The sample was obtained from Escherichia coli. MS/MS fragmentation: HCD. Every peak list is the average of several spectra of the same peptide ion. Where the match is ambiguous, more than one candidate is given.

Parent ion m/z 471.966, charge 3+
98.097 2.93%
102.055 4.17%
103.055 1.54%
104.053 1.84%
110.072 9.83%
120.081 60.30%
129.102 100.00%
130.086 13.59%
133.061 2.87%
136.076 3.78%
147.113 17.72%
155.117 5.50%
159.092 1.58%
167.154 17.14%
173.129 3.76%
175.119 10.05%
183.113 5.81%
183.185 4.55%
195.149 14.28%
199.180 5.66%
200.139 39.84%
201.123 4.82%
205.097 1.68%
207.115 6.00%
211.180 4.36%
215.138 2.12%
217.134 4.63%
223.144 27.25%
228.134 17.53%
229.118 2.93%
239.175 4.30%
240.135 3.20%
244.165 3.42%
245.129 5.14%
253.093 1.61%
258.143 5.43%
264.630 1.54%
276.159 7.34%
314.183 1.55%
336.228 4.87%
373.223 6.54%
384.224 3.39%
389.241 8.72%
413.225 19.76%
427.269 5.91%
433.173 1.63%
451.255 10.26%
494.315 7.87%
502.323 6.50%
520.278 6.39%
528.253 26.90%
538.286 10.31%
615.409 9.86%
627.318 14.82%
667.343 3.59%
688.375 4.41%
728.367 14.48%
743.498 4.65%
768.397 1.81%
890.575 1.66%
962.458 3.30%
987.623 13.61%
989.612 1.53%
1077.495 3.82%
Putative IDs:
- AKNIPFKLILEK: 99%
Mods: none
Chemical formula: C68H116N16O16
Monoisotopic mass: 1412.8755 Da
Bonds covered: 10 of 11
From protein: Uncharacterized protein YgeY (ygeY, P65807)
Protein positions: 2-13
Annotated peaks:
147.113 y1
276.159 y2
389.241 y3
502.323 y4
615.409 y5
743.498 y6
890.575 y7
987.623 y8
494.315 y8^2
200.139 b2
314.183 b3
427.269 b4
129.102 y1-H2O
130.086 y1-NH3
258.143 y2-H2O
183.113 b2-NH3
373.223 int. PFK
102.055 imm. E
120.081 imm. F